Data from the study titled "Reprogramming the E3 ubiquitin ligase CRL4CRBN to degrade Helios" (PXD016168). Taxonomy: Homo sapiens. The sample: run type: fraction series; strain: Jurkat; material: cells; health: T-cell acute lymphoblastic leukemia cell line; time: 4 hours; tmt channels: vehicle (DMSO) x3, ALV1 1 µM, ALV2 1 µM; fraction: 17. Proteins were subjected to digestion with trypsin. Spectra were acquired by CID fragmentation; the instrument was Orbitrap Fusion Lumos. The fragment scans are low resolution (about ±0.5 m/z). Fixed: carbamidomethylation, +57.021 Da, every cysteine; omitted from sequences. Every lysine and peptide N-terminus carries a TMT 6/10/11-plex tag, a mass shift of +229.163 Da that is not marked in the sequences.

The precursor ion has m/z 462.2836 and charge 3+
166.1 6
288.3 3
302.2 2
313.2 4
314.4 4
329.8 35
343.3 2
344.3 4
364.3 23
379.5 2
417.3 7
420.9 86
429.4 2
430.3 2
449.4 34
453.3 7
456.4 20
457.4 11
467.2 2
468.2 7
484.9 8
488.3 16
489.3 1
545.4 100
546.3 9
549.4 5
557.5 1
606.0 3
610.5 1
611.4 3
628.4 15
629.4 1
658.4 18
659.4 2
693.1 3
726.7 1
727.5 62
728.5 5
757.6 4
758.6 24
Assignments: 545.4 y5 | 420.9 b6(2+) | 727.5 b5 | 329.8 y6(2+) | 449.4 b7(2+) | 364.3 b5(2+) | 456.4 precursor-18(3+) | 658.4 y6 | 488.3 y4 | 628.4 b4 | 546.3 y5 isotope | 484.9 b8(2+) | 417.3 y3 | 728.5 b5 isotope | 549.4 b9(2+) | 757.6 y7 | 606.0 b10(2+) | 288.3 y2 | 379.5 y7(2+) | 343.3 b1 | 659.4 y6 isotope | 629.4 b4 isotope | 489.3 y4 isotope
Proposed peptide: LVDAVLGAEIR 99%
Modified residues: only the fixed ones
Calculated monoisotopic mass: 1383.8289 Da
Error: +0.1 ppm
Matched intensity: 84%
Bond coverage: 8 of 10
From protein: Protein deacetylase HDAC6 (HDAC6, Q9UBN7)
Residues: 194-204
Neutral mass: 1383.829 Da
Order taken from the database: V2-A4